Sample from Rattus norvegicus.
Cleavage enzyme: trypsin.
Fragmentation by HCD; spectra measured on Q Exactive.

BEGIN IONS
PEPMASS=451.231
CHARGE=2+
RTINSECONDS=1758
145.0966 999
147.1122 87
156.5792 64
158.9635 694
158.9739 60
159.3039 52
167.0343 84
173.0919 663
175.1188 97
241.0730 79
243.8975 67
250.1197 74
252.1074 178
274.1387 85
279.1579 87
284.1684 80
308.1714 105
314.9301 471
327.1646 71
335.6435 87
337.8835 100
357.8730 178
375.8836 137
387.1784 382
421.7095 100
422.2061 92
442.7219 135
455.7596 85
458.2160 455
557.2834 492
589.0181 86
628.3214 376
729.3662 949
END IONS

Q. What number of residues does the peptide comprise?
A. Peptide length = 9 residues.

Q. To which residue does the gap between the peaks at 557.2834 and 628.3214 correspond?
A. Observed difference: 71.0380. Matching residue: alanine (A). Residue mass: 71.0371.

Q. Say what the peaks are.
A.
145.0966: a2
147.1122: y1
173.0919: b2
241.0730: int HC
250.1197: y2
274.1387: b3
308.1714: int VAH
327.1646: b4-H2O
387.1784: y3
458.2160: y4
557.2834: y5
628.3214: y6
729.3662: y7

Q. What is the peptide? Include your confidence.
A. TATAVAHCK - confident